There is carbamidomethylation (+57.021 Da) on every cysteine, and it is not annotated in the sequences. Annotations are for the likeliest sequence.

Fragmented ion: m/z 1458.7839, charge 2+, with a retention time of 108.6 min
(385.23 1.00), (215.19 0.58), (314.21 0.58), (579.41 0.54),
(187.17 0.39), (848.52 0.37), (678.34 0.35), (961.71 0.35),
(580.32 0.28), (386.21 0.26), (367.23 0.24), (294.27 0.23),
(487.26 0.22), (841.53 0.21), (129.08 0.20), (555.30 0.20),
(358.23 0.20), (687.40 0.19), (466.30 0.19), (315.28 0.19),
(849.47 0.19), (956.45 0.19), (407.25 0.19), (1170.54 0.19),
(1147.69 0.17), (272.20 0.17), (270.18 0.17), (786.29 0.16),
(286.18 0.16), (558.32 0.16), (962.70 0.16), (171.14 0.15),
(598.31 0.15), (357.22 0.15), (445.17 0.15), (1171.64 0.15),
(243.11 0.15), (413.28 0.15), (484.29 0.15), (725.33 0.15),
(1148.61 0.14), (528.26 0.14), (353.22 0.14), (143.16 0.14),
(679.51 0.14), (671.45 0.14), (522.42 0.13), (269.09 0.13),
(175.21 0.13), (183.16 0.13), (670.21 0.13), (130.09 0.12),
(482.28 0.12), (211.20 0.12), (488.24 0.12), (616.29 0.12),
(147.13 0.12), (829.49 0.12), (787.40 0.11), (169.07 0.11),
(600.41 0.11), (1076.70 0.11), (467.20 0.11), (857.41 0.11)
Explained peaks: y1 +K at 147.13 | y2 +F at 294.27 | y3 +L at 407.25 | y4 +D at 522.42 | y5 +G at 579.41 | y6 +V at 678.34 | y8 +GI at 848.52 | y9 +L at 961.71 | y10 +D at 1076.70 | y11 +A at 1147.69 | b2 +TI at 215.19 | b3 +V at 314.21 | b4 +A at 385.23 | b5 +V at 484.29 | b6 +N at 598.31 | b8 +KD at 841.53 | b11 +EEA at 1170.54 | y1-H2O at 129.08 | b4-H2O at 367.23 | b5-H2O at 466.30 | a2 at 187.17 | a3 at 286.18 | a4 at 357.22 | b4 iso1 at 386.21 | y6 iso1 at 679.51 | y8 iso1 at 849.47 | y9 iso1 at 962.70 | y11 iso1 at 1148.61 | b11 iso1 at 1171.64
Putative peptide: TIVAVNKDEEAPIFEIADLGIVGDLFK, 0.99
Modifications: none
Monoisotopic mass: 2915.5532 Da
Cleavages seen: 17 of 26
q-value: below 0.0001
Source protein: Electron transfer flavoprotein alpha-subunit (etfA, I7FZT6)
Protein's organism: Mycolicibacterium smegmatis
Neutral mass: 2915.553 Da

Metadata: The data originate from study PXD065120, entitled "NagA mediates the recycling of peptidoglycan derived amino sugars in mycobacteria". In terms of species, the sample is from Mycolicibacterium smegmatis. Experimental condition: material: whole cells; medium: Middlebrook 7H9; time: mid-exponential phase (OD600 0.8); genotype: wild type. Proteins were digested with trypsin. Data were collected on Orbitrap Fusion. Fragment m/z values are accurate only to about 0.5.